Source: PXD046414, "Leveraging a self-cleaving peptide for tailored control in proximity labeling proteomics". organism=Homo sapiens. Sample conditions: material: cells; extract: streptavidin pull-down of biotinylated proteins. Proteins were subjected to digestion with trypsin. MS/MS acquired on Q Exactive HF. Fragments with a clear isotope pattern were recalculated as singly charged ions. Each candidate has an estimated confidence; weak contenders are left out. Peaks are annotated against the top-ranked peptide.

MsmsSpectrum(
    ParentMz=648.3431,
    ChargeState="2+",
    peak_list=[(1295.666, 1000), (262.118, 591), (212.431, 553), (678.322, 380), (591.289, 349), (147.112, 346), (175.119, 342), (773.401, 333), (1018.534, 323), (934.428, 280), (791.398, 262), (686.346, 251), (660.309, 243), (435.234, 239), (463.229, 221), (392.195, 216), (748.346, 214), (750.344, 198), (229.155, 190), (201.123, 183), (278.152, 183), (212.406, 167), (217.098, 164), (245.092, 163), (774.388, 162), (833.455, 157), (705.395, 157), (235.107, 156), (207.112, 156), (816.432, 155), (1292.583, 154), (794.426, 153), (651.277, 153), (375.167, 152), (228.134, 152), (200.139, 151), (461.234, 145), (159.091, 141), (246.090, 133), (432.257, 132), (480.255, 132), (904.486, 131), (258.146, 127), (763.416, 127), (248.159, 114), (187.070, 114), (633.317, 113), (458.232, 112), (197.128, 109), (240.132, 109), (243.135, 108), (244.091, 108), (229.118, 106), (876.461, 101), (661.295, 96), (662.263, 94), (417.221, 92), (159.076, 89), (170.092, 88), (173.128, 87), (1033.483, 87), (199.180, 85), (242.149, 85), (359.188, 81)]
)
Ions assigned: 678.322 -> b6 | 591.289 -> b5 | 147.112 -> y1 | 773.401 -> b7-18 | 1018.534 -> b9 | 791.398 -> b7 | 660.309 -> b6-18 | 435.234 -> a4 | 463.229 -> b4 | 392.195 -> y3 | 278.152 -> y2 | 774.388 -> b7-17 | 833.455 -> y7 | 705.395 -> y6 | 207.112 -> b2-18 | 816.432 -> y7-17 | 375.167 -> y3-17 | 480.255 -> internal LTHQ | 904.486 -> b8 | 197.128 -> a2 | 661.295 -> b6-17
Best hit: [-17.0265]-QLTHQSIINMK
Conf.: 99%
Monoisotopic mass: 1294.6704 Da; Matched intensity: 37%; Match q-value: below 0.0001; Protein's organism: Homo sapiens; Observed mass: 1294.672 Da; Residues whose order the peaks leave open: Q1-H4